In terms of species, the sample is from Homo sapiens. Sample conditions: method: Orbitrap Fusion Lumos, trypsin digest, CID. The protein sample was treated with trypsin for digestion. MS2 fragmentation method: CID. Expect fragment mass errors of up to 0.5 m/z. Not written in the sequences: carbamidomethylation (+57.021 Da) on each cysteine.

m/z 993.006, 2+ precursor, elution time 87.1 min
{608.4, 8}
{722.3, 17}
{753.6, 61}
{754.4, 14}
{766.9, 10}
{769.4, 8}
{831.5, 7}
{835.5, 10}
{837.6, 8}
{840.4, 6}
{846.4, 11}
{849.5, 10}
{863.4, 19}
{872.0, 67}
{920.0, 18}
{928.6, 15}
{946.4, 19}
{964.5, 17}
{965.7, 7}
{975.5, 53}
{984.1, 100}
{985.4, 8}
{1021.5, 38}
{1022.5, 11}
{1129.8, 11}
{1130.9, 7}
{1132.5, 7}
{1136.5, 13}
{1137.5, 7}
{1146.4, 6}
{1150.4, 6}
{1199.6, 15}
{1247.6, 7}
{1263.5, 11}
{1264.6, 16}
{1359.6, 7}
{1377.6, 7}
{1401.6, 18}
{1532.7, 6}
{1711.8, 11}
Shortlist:
#1 ELPIMHQDWLNGKEFK	very strong
Chemical formula: C91H137N23O25S
Share of listed intensity explained: 64%
Backbone bonds with an ion: 11 of 15
Measured neutral mass: 1983.997 Da
Peptide ends: one end was not made by the enzyme
Peak labels:
m/z 608.4: y5
m/z 722.3: y6
m/z 766.9: y12²⁺
m/z 831.5: b7-H2O
m/z 835.5: y7
m/z 846.4: b14²⁺
m/z 849.5: b7
m/z 872.0: y14²⁺
m/z 928.6: y15²⁺
m/z 946.4: b8-H2O
m/z 964.5: b8
m/z 984.1: p-H2O²⁺
m/z 1021.5: y8
m/z 1022.5: y8 isotope
m/z 1132.5: b9-H2O
m/z 1136.5: y9
m/z 1137.5: y9 isotope
m/z 1150.4: b9
m/z 1247.6: y10-NH3
m/z 1263.5: b10
m/z 1264.6: y10
m/z 1359.6: b11-H2O
m/z 1377.6: b11
m/z 1401.6: y11
m/z 1532.7: y12